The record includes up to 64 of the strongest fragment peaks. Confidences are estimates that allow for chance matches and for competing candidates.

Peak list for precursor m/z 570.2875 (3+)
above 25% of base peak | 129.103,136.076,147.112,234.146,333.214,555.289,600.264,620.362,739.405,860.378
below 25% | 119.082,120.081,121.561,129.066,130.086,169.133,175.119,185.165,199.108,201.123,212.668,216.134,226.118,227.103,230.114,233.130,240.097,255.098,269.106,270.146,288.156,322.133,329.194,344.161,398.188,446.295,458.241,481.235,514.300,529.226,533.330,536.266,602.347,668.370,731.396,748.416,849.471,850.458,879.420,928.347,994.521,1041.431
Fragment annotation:
  129.103 y1-H2O
  130.086 y1-NH3
  136.076 Imm-Y
  147.112 y1
  201.123 SI internal
  216.134 y2-H2O
  230.114 TQ internal
  233.130 a2
  234.146 y2
  269.106 HM internal
  270.146 SSI-H2O internal
  288.156 SSI internal
  333.214 y3
  398.188 b3
  446.295 y4
  529.226 b4
  533.330 y5
  536.266 b5-CH4SO
  555.289 y10 2+
  600.264 b5
  602.347 y6-H2O
  620.362 y6
  731.396 y7-NH3
  748.416 y7
  849.471 y8
  860.378 b7
  994.521 y9-H2O
Candidates:
* M(ox)IHMAPYTQSSIVSK - highly likely, 95%
* MIHM(ox)APYTQSSIVSK - less likely, 5%
Chemical formula: C74H121N19O23S2; Intensity explained: 73%; Cleavages seen: 11 of 14; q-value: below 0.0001; Measured neutral mass: 1707.841 Da; Stretches of unproven order: M1-H3, P6-Y7

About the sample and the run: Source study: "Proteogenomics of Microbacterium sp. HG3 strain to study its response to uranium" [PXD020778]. This sample is of Microbacterium sp. origin. Proteins were separated by SDS-PAGE, gel bands were excised and digested with trypsin, and peptides were analysed by nanoLC-MS/MS with a 180-min gradient on a Q Exactive HF. Sample details: strain: HG3. Proteins were proteolysed with trypsin. For these measurements the instrument was Q Exactive HF.